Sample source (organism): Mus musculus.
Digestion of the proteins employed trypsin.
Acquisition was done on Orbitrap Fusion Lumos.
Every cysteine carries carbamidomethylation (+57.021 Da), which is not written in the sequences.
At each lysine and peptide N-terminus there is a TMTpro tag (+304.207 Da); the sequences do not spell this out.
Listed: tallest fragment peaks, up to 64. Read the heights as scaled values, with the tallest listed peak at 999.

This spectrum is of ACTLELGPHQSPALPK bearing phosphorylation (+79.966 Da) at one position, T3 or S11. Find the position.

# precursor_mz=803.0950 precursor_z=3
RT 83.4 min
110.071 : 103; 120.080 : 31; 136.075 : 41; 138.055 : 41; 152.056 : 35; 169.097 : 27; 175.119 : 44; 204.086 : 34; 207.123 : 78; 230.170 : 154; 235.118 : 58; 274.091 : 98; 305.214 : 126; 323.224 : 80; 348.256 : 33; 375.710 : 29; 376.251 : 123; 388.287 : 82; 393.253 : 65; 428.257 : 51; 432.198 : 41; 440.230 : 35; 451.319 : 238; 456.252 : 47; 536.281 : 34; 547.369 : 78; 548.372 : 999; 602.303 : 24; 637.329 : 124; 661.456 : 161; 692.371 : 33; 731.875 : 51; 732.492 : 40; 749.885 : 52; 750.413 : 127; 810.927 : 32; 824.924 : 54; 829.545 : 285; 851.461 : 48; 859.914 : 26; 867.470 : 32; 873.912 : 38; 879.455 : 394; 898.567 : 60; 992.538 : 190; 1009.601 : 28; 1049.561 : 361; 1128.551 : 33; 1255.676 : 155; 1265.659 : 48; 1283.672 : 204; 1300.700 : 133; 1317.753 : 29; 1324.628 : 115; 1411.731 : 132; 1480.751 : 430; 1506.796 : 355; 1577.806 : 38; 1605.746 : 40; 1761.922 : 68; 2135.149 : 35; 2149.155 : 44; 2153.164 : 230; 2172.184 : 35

The modified site is S11, giving ACTLELGPHQS(+79.97)PALPK. A fit to b(5) at 879.455, b(7) at 1049.561 and b(9) at 1283.672 is obtained with S11 and not with T3.

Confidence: confident
Fragment annotation: 110.071 = immonium H, 169.097 = int(PA), 207.123 = int(PH-CO), 235.118 = int(PH), 305.214 = tag ion, 348.256 = a(1), 376.251 = b(1), 451.319 = y(1), 536.281 = b(2), 548.372 = y(2), 637.329 = b(3), 661.456 = y(3), 732.492 = y(4), 750.413 = b(4), 824.924 = b(13)-H3PO4²⁺, 829.545 = y(5), 851.461 = a(5), 873.912 = b(13)²⁺, 879.455 = b(5), 898.567 = y(6)-H3PO4, 992.538 = b(6), 1049.561 = b(7), 1255.676 = a(9), 1265.659 = b(9)-H2O, 1283.672 = b(9), 1317.753 = y(10)-H3PO4, 1411.731 = b(10), 1480.751 = b(11)-H3PO4, 1577.806 = b(12)-H3PO4, 1761.922 = b(14)-H3PO4